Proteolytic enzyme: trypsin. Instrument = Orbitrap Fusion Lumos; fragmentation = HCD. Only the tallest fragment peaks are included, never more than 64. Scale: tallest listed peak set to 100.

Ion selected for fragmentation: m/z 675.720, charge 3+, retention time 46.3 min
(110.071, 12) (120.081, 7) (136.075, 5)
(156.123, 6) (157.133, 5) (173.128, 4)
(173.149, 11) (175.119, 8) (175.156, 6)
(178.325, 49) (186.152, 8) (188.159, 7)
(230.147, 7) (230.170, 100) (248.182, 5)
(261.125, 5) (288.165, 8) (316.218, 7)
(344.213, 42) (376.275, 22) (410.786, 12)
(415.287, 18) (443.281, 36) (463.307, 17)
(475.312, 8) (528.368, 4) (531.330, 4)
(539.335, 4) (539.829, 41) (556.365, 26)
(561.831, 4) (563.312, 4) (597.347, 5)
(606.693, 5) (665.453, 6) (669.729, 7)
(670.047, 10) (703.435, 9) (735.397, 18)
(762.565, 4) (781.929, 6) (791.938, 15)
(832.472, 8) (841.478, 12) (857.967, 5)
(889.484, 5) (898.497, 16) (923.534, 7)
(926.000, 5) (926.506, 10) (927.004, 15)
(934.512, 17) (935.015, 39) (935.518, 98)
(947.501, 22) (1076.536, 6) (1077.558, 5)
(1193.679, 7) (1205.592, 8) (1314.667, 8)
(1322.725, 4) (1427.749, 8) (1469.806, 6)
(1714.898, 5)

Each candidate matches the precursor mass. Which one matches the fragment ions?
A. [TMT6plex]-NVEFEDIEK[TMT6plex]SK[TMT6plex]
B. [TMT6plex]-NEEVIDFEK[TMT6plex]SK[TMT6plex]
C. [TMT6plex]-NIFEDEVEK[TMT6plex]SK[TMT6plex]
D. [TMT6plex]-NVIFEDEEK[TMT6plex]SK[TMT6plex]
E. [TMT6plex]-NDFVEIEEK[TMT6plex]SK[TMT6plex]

D. The number of matched b and y ions is 11 for A, 9 for B, 9 for C, 21 for D and 11 for E.

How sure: 99%
Interpreted peaks: intact tag at 230.170, b1 at 344.213, y5(2+) at 539.829, b2 at 443.281, b3 at 556.365, b6 at 947.501, y1 at 376.275, a2 at 415.287, y8(2+) at 735.397, y2 at 463.307, y9(2+) at 791.938, y3(2+) at 410.786, y10(2+) at 841.478, p-NH3(3+) at 670.047, b4 at 703.435, b5 at 832.472, b8 at 1205.592, y4(2+) at 475.312, imm F at 120.081, a1 at 316.218, y6 at 1193.679, y8 at 1469.806, b7 at 1076.536, b9(2+) at 781.929, y6(2+) at 597.347, a3 at 528.368, y7 at 1322.725, b3-NH3 at 539.335